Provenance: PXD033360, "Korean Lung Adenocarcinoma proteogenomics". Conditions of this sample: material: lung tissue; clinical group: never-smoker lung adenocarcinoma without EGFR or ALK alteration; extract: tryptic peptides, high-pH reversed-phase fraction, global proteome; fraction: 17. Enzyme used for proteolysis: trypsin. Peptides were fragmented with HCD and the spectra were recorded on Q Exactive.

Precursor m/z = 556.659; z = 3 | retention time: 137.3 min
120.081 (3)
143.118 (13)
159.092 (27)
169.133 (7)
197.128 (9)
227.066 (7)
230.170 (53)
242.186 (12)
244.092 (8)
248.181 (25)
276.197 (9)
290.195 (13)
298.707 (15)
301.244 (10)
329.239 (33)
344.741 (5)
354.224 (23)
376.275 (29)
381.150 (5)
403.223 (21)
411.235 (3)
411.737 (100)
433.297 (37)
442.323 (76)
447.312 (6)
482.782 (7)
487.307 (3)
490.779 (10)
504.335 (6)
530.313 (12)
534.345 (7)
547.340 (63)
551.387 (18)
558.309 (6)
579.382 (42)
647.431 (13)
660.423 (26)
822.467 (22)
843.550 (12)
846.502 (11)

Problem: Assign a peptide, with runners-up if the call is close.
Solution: [+229.1629]-VLHQDWLNGK[+229.1629] (prob. 0.99)

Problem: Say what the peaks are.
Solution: {"159.092": "W immonium", "230.170": "tag ion", "244.092": "internal-QD", "290.195": "b(3)^2", "301.244": "a(1)", "329.239": "b(1)", "354.224": "b(4)^2", "376.275": "y(1)", "381.150": "internal-HQD", "403.223": "b(5)-NH3^2", "411.737": "b(5)^2", "433.297": "y(2)", "442.323": "b(2)", "530.313": "y(3)-NH3", "547.340": "y(3)", "551.387": "a(3)", "579.382": "b(3)", "660.423": "y(4)", "822.467": "b(5)", "846.502": "y(5)"}

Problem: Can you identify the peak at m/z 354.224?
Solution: The annotation at m/z 354.224 is b(4)^2, which stands for the first 4 residues (VLHQ), charge 2+.

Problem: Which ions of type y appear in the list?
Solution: y1, y2, y3, y4 and y5.

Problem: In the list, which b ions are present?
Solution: b1, b2, b3, b4 and b5.